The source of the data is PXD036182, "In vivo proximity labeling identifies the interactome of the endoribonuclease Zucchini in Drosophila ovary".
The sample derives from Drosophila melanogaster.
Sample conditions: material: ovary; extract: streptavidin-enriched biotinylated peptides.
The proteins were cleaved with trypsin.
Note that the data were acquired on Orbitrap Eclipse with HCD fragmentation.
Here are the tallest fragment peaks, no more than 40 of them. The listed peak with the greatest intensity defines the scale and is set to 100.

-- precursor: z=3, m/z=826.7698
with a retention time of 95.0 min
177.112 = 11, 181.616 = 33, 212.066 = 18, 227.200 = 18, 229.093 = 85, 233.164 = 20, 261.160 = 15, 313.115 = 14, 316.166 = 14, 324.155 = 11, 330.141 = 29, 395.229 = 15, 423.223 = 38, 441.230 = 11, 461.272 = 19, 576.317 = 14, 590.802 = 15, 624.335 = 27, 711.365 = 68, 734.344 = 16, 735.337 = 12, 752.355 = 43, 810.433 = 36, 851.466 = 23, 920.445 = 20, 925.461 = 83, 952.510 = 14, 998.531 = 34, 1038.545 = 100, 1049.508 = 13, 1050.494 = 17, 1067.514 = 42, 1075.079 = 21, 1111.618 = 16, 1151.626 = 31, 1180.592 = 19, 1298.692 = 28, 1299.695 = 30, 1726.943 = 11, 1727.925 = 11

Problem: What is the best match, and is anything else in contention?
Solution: {"NNTPPEVPAFIFIIDVSYNTVK": "99%"}

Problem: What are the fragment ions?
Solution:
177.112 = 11 [unassigned], 181.616 = 33 [unassigned], 212.066 = 18 [b2-NH3+], 227.200 = 18 [unassigned], 229.093 = 85 [b2+], 233.164 = 20 [int. FI-CO], 261.160 = 15 [int. FI], 313.115 = 14 [b3-NH3+], 316.166 = 14 [int. PAF], 324.155 = 11 [int. PPE], 330.141 = 29 [b3+], 395.229 = 15 [unassigned], 423.223 = 38 [int. PPEV], 441.230 = 11 [unassigned], 461.272 = 19 [y4+], 576.317 = 14 [y10++], 590.802 = 15 [unassigned], 624.335 = 27 [y5+], 711.365 = 68 [y6+], 734.344 = 16 [b7-H2O+], 735.337 = 12 [unassigned], 752.355 = 43 [b7+], 810.433 = 36 [y7+], 851.466 = 23 [unassigned], 920.445 = 20 [b9+], 925.461 = 83 [y8+], 952.510 = 14 [unassigned], 998.531 = 34 [unassigned], 1038.545 = 100 [y9+], 1049.508 = 13 [b10-H2O+], 1050.494 = 17 [b10-NH3+], 1067.514 = 42 [b10+], 1075.079 = 21 [y19++], 1111.618 = 16 [unassigned], 1151.626 = 31 [y10+], 1180.592 = 19 [b11+], 1298.692 = 28 [y11+], 1299.695 = 30 [y11+ iso1], 1726.943 = 11 [y15+], 1727.925 = 11 [unassigned]

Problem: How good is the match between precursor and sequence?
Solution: Error +1.3 ppm vs. calculated m/z 826.7687.